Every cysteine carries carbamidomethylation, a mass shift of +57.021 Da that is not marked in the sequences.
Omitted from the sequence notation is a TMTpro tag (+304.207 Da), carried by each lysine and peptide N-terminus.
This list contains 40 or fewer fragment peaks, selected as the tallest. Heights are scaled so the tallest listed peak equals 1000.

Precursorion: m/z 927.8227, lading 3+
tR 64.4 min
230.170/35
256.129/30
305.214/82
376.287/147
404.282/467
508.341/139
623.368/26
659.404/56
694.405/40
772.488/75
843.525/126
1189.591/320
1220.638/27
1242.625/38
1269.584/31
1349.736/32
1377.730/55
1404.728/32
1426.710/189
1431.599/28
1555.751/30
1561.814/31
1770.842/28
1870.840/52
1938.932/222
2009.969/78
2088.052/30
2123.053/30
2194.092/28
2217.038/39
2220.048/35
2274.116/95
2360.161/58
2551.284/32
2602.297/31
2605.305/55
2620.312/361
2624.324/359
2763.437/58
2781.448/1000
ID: VPSALAPASQEPSPAASAEADGK plus a sodium ion in place of a proton (+21.982 Da), site not determined
Assignment confidence: 90%
Protein's organism: Rattus norvegicus | Neutral mass: 2780.446 Da
Ions assigned: int. PSA 256.13, tag ion 305.21, a1 376.29, b1 404.28, y2 508.34, y3 623.37, b4 659.40, y4 694.41, b5 772.49, b6 843.53, y22 2+ 1189.59, y10 1220.64, a11 1349.74, b11 1377.73, y12 1404.73, y13 1555.75, b13 1561.81, y15 1770.84, y17 1938.93, y18 2009.97, b19 2088.05, y19 2123.05, y20 2194.09, b21 2274.12, y22-H2O 2360.16, precursor 2781.45

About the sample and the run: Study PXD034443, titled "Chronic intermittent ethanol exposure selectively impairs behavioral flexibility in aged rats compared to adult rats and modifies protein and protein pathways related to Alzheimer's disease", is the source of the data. The specimen is from Rattus norvegicus. Experimental condition: material: hippocampus; time: aged (70 weeks old at start); tmt mix: ethanol gavage and water gavage rats; fraction: 23. Protease used: trypsin. Note that the instrument was Q Exactive HF.